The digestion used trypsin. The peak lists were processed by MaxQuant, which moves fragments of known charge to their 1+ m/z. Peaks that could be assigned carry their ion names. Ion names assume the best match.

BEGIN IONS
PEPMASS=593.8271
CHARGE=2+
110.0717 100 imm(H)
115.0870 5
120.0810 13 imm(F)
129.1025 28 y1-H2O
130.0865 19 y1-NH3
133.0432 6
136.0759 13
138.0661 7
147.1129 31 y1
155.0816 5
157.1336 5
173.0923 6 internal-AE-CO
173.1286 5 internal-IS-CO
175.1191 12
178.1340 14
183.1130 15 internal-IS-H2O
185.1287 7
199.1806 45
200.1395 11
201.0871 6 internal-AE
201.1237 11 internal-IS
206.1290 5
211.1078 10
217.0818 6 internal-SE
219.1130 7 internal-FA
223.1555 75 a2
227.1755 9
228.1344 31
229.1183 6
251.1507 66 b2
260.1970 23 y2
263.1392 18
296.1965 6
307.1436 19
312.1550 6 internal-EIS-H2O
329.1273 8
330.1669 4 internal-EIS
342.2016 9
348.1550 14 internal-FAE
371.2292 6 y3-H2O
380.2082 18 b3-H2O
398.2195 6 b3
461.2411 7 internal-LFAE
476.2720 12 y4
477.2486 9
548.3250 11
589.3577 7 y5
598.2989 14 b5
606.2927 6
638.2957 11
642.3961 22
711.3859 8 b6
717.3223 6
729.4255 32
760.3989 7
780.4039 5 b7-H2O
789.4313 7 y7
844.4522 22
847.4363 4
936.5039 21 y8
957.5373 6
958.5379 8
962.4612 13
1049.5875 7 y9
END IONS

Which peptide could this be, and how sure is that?
HLFAEISELK (prob. 99%)

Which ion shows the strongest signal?
Ion imm(H) is the peak at m/z 110.0717: the immonium ion of histidine.